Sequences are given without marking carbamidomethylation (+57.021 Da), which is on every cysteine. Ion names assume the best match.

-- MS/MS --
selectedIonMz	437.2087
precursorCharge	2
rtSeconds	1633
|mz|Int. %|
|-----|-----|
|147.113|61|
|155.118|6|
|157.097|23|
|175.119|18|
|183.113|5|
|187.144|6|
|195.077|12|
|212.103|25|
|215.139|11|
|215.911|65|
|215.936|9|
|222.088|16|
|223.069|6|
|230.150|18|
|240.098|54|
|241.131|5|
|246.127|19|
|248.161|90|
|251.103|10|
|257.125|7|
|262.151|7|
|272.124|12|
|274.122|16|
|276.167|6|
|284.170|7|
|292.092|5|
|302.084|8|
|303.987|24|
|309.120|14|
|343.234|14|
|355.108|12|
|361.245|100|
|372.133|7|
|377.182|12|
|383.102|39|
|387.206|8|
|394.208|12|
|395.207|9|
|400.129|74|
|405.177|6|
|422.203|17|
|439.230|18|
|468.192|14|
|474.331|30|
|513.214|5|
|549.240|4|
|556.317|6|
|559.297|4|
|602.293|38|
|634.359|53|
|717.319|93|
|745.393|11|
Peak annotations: 175.12 (y1), 276.17 (y2), 439.23 (y3), 602.29 (y4), 717.32 (y5), 157.10 (b2), 272.12 (b3), 422.20 (y3-NH3)
Assignment: GVDYYTR - confident, 98%
Mods: none; Molecular formula: C39H56N10O13; Mass error: +0.0 ppm; Share of listed intensity explained: 20%; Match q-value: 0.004; Protein: Rhodopsin (rho, P35359); Position in protein: 188-194; Species: Danio rerio; Cleavage: one end was not made by the enzyme

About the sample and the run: The sample originates from Danio rerio. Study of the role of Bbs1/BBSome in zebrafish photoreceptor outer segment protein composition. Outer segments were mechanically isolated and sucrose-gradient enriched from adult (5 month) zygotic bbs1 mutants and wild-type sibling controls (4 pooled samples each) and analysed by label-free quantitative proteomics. Sample conditions: material: photoreceptor outer segments (retina); genotype: bbs1 knockout; time: adult, 5 months; extract: sucrose gradient enriched outer segments. Enzyme: trypsin. Fragmentation: HCD; instrument: Q Exactive HF.